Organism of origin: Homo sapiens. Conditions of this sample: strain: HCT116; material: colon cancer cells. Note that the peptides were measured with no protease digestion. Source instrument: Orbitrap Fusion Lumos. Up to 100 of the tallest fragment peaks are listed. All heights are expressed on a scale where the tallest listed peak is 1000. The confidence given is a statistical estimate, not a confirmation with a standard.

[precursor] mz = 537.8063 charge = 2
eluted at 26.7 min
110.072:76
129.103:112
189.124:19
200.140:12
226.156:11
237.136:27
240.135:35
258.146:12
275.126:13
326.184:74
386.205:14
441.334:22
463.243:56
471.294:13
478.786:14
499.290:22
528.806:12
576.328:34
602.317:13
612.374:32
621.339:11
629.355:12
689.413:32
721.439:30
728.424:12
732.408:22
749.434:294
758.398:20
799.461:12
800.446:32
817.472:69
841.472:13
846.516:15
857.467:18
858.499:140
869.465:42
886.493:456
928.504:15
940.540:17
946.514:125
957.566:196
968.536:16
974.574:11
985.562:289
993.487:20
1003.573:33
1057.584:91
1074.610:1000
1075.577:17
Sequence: KEQIIHHVA
How sure: 0.99
Runners-up: none found
Mods: none
Mass error: -0.1 ppm
Bond coverage: 8 of 8
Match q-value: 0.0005
From protein: Ceramide synthase 2 (CERS2, Q96G23)
Residues: 207-215
Organism: Homo sapiens
Assigned peaks: {"y2": 189.124, "y3": 326.184, "y4": 463.243, "y5": 576.328, "y6": 689.413, "y7": 817.472, "y8": 946.514, "b2": 258.146, "b3": 386.205, "b4": 499.290, "b5": 612.374, "b6": 749.434, "b7": 886.493, "b8": 985.562, "y7-NH3": 800.446, "y8-H2O": 928.504, "b2-H2O": 240.135, "b6-NH3": 732.408, "b7-NH3": 869.465, "b8-NH3": 968.536, "a4": 471.294, "a6": 721.439, "a7": 858.499, "a8": 957.566, "parent-H2O 2+": 528.806, "parent": 1074.610, "internal-HV": 237.136, "internal-HH": 275.126, "Imm-H": 110.072}